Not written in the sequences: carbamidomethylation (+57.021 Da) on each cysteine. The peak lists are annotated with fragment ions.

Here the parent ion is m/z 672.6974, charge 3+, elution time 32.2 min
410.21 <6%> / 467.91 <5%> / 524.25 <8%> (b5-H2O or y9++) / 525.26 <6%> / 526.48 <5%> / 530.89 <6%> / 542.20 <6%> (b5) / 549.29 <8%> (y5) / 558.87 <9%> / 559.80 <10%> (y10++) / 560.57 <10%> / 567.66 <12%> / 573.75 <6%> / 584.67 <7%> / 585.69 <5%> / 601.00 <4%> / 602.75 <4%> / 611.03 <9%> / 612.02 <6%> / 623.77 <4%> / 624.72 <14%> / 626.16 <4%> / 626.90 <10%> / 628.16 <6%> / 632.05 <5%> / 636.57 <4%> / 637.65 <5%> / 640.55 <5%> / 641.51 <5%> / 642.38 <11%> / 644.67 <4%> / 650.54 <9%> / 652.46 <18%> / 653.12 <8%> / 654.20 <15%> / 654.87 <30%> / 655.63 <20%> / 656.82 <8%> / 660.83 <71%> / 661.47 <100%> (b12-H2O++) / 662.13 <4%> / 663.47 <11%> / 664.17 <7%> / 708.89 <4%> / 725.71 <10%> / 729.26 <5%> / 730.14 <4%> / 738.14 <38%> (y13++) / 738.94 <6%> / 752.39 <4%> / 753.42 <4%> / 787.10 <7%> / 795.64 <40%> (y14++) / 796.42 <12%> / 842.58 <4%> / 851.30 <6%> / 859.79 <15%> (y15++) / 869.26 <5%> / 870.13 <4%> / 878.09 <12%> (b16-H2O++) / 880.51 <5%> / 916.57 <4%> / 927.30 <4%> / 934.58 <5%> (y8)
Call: QGLQDQVEALKEKGFTPK
Confidence: 90%
PTMs: none
Intensity explained: 34%
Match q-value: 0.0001
Protein match: Bifunctional protein FolD (folD, Q99V34)
Organism: Staphylococcus aureus
Order taken from the database: Q1-L3, Q6-E8, A9-L10, K11-K13, G14-K18

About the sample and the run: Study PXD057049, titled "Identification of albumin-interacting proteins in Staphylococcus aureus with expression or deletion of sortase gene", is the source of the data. The specimen is from Staphylococcus aureus. Conditions of this sample: genotype: srtA deletion; treatment: albumin bait; extract: albumin pull-down. Proteolysis was carried out with trypsin. Fragmentation was carried out by CID, with LTQ Orbitrap Elite as the instrument. Fragments were measured at unit resolution, so match them within 0.5 m/z.